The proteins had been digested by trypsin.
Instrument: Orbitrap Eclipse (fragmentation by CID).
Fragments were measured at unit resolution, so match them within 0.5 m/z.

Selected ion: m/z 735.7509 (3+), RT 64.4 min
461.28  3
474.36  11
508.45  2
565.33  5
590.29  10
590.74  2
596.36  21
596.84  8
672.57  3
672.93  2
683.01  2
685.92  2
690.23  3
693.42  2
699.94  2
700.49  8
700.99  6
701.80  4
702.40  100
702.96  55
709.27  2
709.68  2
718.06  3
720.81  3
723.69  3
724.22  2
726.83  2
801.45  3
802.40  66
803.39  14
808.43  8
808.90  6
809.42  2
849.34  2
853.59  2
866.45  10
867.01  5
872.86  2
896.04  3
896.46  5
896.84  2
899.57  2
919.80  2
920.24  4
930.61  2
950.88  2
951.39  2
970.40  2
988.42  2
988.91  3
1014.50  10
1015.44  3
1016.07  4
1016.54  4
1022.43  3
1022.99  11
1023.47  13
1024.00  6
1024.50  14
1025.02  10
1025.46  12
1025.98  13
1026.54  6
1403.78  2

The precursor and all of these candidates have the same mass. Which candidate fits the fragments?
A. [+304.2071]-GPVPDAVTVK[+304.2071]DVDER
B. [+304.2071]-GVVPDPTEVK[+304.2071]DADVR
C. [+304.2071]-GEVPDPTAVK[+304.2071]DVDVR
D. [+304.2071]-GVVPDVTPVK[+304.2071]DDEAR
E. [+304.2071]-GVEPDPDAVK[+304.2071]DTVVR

E fits best. Count of matched b and y ions: 4 for A, 4 for B, 7 for C, 4 for D and 14 for E.

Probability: 99%
Peak annotations:
461.28 → b2
474.36 → y4
590.29 → b3
596.36 → y8++
702.40 → y10++
802.40 → b5
803.39 → b5 M+1
808.43 → y12++
866.45 → b11++
1014.50 → b7
1015.44 → b7 M+1
1016.07 → b14++
1403.78 → y10